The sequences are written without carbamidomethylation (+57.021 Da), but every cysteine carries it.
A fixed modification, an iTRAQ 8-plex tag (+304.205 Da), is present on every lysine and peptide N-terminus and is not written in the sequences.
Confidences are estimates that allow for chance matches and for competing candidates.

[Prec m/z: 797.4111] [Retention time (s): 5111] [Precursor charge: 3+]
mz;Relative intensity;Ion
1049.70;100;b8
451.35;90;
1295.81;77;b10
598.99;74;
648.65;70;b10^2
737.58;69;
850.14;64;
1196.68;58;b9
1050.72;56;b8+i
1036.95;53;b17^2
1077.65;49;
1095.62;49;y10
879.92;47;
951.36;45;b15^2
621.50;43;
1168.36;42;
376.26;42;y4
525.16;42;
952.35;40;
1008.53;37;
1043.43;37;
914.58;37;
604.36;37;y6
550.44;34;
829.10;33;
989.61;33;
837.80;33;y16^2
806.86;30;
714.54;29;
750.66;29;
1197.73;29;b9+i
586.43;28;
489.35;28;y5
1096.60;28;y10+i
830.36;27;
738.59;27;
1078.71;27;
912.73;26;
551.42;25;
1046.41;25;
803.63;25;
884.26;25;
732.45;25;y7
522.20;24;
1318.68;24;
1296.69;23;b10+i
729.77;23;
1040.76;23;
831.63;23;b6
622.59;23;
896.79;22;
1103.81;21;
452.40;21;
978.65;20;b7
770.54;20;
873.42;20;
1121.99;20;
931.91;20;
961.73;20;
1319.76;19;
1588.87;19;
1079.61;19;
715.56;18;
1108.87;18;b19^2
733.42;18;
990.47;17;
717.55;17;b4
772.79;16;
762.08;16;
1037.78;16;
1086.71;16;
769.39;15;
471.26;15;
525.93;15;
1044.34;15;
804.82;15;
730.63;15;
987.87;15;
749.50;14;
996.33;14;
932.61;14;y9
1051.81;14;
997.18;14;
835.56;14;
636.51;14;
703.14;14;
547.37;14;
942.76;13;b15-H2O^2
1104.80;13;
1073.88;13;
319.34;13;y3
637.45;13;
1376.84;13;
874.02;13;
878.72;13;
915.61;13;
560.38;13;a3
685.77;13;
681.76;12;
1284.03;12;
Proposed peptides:
* VLAEGGFAFVYEAQDLGSGR (0.99)
PTMs: only the fixed ones
Theoretical neutral mass: 2389.2221 Da
Bonds covered: 13 of 19
Source protein: Cyclin-G-associated kinase (Gak, P97874)
Location: 45-64
Precursor neutral mass: 2389.211 Da
Order taken from the database: V1-E4, E12-A13, S18-G19

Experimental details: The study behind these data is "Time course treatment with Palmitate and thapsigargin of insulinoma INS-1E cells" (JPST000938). Sample origin: Rattus rattus. Enzymatic digestion was performed using trypsin. Instrument used: LTQ Orbitrap Velos. Fragmentation used: CID. Fragment masses are of low resolution, good to about 0.5 m/z.